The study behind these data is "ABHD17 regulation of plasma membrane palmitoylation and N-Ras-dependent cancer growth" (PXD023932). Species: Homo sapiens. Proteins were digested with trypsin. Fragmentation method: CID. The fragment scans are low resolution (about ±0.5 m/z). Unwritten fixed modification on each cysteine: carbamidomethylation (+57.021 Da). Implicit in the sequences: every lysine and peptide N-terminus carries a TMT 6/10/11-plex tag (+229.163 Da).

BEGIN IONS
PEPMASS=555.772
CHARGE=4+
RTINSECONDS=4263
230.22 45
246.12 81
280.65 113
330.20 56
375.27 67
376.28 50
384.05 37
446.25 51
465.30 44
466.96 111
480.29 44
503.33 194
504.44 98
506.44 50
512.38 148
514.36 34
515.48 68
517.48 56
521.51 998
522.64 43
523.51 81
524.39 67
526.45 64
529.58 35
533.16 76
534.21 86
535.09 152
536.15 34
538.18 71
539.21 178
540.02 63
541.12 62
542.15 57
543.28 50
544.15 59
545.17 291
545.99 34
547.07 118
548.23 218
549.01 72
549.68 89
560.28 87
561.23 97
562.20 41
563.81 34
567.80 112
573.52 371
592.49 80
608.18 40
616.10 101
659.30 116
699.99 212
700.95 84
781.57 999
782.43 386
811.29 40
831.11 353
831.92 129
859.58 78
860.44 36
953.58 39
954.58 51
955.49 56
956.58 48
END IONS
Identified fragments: 246.12 [y2], 375.27 [y3], 446.25 [y4], 503.33 [y5], 560.28 [y6], 280.65 [y6^2+], 659.30 [y7], 811.29 [b6], 549.68 [b8^2+], 699.99 [b11^2+], 781.57 [b12^2+], 831.11 [b13^2+], 859.58 [b14^2+], 466.96 [y9-H2O^2+], 534.21 [b3-H2O]
Candidate peptides:
- NAHSATTWS(fo)GQYVGGAEAR, 30%
- NAHSATT(fo)WSGQYVGGAEAR, 25%
- NAHS(fo)ATTWSGQYVGGAEAR, 20%
- NAHSAT(fo)TWSGQYVGGAEAR, 15%
Localization is not certain.